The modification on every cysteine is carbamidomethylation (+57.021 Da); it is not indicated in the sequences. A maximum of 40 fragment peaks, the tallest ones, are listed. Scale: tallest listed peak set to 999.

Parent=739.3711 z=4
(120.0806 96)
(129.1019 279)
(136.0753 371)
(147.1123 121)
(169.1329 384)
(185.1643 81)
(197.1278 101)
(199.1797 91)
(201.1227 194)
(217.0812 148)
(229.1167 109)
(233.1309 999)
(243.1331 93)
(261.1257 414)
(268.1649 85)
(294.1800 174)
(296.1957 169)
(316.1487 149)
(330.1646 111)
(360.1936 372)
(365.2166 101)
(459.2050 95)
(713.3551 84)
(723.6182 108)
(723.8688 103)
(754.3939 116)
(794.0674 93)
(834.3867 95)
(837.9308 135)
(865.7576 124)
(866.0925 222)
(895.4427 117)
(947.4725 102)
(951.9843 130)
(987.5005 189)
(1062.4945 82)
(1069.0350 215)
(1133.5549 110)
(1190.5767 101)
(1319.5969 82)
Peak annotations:
147.1123	y1 +K
294.1800	y2 +F
365.2166	y3 +A
834.3867	y6 +W[Dioxidation]NH
947.4725	y7 +L
1062.4945	y8 +D
1319.5969	y10 +EQ
837.9308	y13++ +KKV
895.4427	y14++ +D
951.9843	y15++ +L
987.5005	y16++ +A
1069.0350	y17++ +Y
1133.5549	y18++ +E
865.7576	y21+++ +TDL
261.1257	b2 +M[Oxidation]L
360.1936	b3 +V
129.1019	y1-H2O
197.1278	b2-CH4SO
296.1957	b3-CH4SO
754.3939	b7-CH4SO
233.1309	a2
201.1227	int. VT
217.0812	int. TD
229.1167	int. DL
243.1331	int. LE
316.1487	int. VTD
330.1646	int. TDL
459.2050	int. TDLE
120.0806	Imm-F
136.0753	Imm-Y
866.0925	y21+++ M+1
Candidate sequences: {"M[Oxidation]LVTDLEYALDKKVEQDLW[Dioxidation]NHAFK": "probable, 85%", "none of these": "unlikely, 15%"}
Modifications: oxidation on M1 and dioxidation on W19 | Molecular formula: C133H204N32O42S | Error: +0.7 ppm | Intensity explained: 84% | Bond coverage: 15 of 23 | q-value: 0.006 | Protein's organism: Mus musculus | Measured neutral mass: 2953.455 Da

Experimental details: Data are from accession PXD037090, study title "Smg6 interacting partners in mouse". This sample is of Mus musculus origin. Sample details: material: testis lysate; treatment: immunoprecipitation with anti-SMG7. Proteins were subjected to digestion with trypsin. The fragmentation method was HCD, and the measurements were made on LTQ Orbitrap Elite.